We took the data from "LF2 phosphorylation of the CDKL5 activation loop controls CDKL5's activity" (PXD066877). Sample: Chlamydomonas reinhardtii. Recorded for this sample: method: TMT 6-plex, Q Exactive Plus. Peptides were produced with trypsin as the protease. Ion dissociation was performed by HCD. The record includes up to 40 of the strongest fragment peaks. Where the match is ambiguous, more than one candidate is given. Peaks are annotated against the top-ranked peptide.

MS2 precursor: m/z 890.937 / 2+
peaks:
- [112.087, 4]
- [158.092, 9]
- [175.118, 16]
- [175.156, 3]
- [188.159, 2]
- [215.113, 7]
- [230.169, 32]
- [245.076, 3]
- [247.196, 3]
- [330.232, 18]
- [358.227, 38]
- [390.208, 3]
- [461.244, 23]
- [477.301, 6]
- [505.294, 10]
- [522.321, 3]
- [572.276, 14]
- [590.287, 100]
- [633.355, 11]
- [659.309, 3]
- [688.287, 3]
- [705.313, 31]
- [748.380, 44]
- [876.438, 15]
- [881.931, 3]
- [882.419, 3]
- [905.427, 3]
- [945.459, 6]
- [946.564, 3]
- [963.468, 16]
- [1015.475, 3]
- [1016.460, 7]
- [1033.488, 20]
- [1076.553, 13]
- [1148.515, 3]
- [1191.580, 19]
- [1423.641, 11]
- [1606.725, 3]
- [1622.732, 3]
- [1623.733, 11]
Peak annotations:
175.118: y1+ +R
390.208: y4+ +SAG
461.244: y5+ +A
590.287: y6+ +E
705.313: y7+ +D
905.427: y9+ +SL
1033.488: y10+ +Q
1148.515: y11+ +D
1423.641: y13+ +FQ
358.227: b1+ +[+229.1629]-Q
505.294: b2+ +F
633.355: b3+ +Q
748.380: b4+ +D
876.438: b5+ +Q
963.468: b6+ +S
1076.553: b7+ +L
1191.580: b8+ +D
158.092: y1-NH3+
215.113: y2-NH3+
572.276: y6-H2O+
688.287: y7-NH3+
1015.475: y10-H2O+
1016.460: y10-NH3+
945.459: b6-H2O+
330.232: a1+
477.301: a2+
881.931: precursor-H2O++
882.419: precursor-NH3++
245.076: internal DE
112.087: imm(R-NH3)
230.169: whole tag
Leading candidate: [+229.1629]-QFQDQSLDEASAGR [very strong]
Elemental formula: C71[13C]4H118N21[15N]O28 | Calculated mass: 1779.8590 Da | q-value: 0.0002 | Taxon: Chlamydomonas reinhardtii | Neutral mass: 1779.859 Da